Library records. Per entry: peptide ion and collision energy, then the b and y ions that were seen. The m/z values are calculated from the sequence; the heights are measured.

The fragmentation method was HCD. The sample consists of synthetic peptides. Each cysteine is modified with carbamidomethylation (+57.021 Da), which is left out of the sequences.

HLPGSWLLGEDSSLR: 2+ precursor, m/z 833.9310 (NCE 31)
251.150 [100][b2] 1416.712 [81][y13] 763.358 [15][y7] 462.267 [14][y4] 708.859 [13][y13^2+] 876.442 [13][y8] 989.526 [8][y9] 175.119 [7][y1]
577.294 [4][y5] 1175.605 [4][y10] 1319.659 [4][y12] 765.402 [3][y14^2+] 1262.638 [3][y11] 678.336 [1][b6] 1205.595 [1][b11]

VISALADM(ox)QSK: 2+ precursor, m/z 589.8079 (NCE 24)
966.456 [100][y9] 213.160 [46][b2] 695.303 [41][y6] 808.387 [23][y7] 624.266 [16][y5] 371.229 [14][b4] 879.424 [12][y8] 483.732 [10][y9^2+]
300.192 [9][b3] 404.697 [6][y7^2+] 484.313 [6][b5] 540.274 [5][y10^2+] 509.239 [4][y4] 555.350 [3][b6] 147.113 [2][y1] 234.145 [2][y2]
362.203 [2][y3] 1079.540 [2][y10] 440.216 [1][y8^2+]

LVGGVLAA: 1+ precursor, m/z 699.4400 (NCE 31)
327.203 [100][b4] 426.271 [39][b5] 213.160 [14][b2] 539.355 [13][b6] 270.181 [12][b3] 274.176 [9][y3] 161.092 [8][y2] 610.392 [8][b7]